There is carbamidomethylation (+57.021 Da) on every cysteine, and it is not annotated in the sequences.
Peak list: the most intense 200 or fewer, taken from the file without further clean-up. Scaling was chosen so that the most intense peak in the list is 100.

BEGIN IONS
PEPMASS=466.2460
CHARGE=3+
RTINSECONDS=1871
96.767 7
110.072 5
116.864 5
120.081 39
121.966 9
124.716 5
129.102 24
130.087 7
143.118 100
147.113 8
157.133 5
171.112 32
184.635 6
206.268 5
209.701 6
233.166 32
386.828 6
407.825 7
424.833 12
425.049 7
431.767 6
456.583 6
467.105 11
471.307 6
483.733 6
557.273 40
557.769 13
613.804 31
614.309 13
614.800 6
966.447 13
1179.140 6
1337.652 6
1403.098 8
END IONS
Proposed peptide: AVLFNYREQEK
Certainty: good
Modifications: none | Molecular formula: C63H97N17O19 | Monoisotopic mass: 1395.7147 Da | Error: +1.1 ppm | Share of listed intensity explained: 63% | Bond coverage: 4 of 10 | Organism: Rattus norvegicus | Neutral mass: 1395.716 Da
Ion assignments: 120.081 is immonium F, 129.102 is y1-H2O+, 130.087 is y1-NH3+, 143.118 is a2+, 147.113 is y1+, 171.112 is b2+, 483.733 is y7++, 557.273 is y8++, 613.804 is y9++, 614.309 is y9++ isotope, 966.447 is y7+

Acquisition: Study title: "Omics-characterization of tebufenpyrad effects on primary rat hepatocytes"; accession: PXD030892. The sample was prepared from Rattus norvegicus. The sample: treatment: vehicle (DMSO); dose: 0 µM (1% DMSO); time: 24 h. Digestion: trypsin. The instrument was Q Exactive.